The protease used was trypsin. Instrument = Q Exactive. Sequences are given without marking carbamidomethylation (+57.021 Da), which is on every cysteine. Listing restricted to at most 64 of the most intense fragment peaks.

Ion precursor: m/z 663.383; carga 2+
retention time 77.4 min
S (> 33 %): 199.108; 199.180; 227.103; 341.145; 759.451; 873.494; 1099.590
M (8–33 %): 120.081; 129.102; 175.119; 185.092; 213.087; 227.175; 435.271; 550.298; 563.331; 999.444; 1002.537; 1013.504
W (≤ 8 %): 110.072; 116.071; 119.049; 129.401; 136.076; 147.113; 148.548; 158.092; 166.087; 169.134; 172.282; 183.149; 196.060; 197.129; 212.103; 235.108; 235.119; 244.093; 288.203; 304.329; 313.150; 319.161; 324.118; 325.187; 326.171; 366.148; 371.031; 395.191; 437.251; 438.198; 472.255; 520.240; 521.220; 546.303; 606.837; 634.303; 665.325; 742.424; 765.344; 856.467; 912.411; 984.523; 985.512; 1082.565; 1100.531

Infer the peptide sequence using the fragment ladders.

The uncharged mass of the precursor at m/z 663.383 (2+) is 1324.751 Da.

For the y series, read from the C-terminus and start from water plus a proton (19.018):
y1 175.119: +156.101 = R
y2 288.203: +113.084 = L/I
y3 435.271: +147.068 = F
y4 563.331: +128.060 = Q
y6 759.451: +196.120 = a gap (could be P + V, in either order)
y7 873.494: +114.043 = N
y8 1002.537: +129.043 = E
y9 1099.590: +97.053 = P
Difference between MH+ and the last y ion: 226.17 = a gap consistent with L/I + L/I

These singly charged ions give only part of the sequence: <gap 226.17>PEN<gap 196.120>QFLR. Read L as L or I.

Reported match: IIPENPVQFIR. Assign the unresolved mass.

226.17: II, 226.168 by calculation
196.120: PV, 196.121 by calculation
Calculated mass 1324.750 Da; observed 1324.751 Da.

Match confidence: high
Fragment annotation:
175.119	y1 +R
288.203	y2 +I
435.271	y3 +F
563.331	y4 +Q
759.451	y6 +PV
873.494	y7 +N
437.251	y7++
1002.537	y8 +E
1099.590	y9 +P
550.298	y9++
606.837	y10++ +I
227.175	b2 +II
158.092	y1-NH3
546.303	y4-NH3
742.424	y6-NH3
856.467	y7-NH3
984.523	y8-H2O
985.512	y8-NH3
1082.565	y9-NH3
199.180	a2
169.134	internal PV-CO
197.129	internal PV
199.108	internal PE-CO
212.103	internal NP
227.103	internal PE
244.093	internal EN
325.187	internal PVQ
341.145	internal PEN
438.198	internal PENP
472.255	internal PVQF
665.325	internal PENPVQ
120.081	Imm-F